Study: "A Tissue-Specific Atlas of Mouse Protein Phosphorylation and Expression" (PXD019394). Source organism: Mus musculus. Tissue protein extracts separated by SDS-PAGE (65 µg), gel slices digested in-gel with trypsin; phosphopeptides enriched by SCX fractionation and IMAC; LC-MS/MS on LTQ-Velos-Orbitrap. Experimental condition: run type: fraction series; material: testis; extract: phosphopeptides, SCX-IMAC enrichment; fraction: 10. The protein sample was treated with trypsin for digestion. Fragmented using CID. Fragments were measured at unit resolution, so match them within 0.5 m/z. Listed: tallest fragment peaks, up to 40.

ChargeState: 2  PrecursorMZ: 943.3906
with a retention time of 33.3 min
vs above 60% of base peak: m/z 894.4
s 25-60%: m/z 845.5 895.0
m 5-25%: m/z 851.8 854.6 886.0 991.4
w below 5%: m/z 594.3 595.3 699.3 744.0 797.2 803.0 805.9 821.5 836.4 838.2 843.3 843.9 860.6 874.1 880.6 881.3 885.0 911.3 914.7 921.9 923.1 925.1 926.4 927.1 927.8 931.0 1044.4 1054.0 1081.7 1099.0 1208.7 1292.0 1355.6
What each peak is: 594.3 [y5]; 797.2 [b6-H3PO4]; 991.4 [y8]
Plausible peptides:
#1 IYRS(ph)QS(ph)PHYFQSGR (medium)
#2 IY(ph)RSQS(ph)PHYFQSGR (very low)
The doubt is over which residue is modified.
From protein: G patch domain-containing protein 8 (Gpatch8, A2A6A1)
Protein positions: 1034-1047
Protein's organism: Mus musculus